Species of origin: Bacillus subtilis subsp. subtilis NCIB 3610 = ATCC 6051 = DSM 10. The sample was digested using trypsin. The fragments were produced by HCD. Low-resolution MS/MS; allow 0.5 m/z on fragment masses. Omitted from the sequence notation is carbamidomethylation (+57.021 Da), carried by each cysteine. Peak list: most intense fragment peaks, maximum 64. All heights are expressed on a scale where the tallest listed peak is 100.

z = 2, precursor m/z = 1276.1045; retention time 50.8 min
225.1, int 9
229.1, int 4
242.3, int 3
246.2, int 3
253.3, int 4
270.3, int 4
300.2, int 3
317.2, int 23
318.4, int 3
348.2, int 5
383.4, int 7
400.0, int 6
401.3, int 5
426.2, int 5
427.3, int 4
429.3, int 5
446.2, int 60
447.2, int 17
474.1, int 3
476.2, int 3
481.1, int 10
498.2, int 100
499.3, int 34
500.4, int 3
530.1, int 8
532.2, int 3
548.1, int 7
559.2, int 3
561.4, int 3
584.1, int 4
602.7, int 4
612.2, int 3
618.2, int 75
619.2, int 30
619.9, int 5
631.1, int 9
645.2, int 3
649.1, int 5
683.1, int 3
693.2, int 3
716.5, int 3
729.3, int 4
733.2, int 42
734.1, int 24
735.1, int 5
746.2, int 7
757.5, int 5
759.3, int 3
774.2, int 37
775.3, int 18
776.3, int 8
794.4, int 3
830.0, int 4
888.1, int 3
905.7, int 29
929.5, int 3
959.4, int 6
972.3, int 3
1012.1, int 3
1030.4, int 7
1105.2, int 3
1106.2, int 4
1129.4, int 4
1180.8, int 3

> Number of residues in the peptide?
23 residues.

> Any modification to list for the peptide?
No, none to report.

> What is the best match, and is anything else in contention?
RILDFEPTFEVVAEGDDGDEAAR, 0.99

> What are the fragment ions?
229.1 is y2-NH3+; 246.2 is y2+; 270.3 is b2+; 300.2 is y3-NH3+; 317.2 is y3+; 383.4 is b3+; 446.2 is y4+; 447.2 is y4+ isotope; 481.1 is b4-NH3+; 498.2 is b4+; 499.3 is b4+ isotope; 618.2 is y6+; 619.2 is y6+ isotope; 645.2 is b5+; 733.2 is y7+; 734.1 is y7+ isotope; 757.5 is b6-NH3+; 774.2 is b6+; 775.3 is b6+ isotope; 972.3 is b8+

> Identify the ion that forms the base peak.
The peak at m/z 498.2 is assigned to b4+, which represents the first 4 residues (RILD), charge 1+.

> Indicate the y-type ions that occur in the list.
y2, y3, y4, y6 and y7.

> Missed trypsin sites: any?
1: after R1.

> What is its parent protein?
Transcriptional regulatory protein DegU (degU, P13800), residues 21 to 43.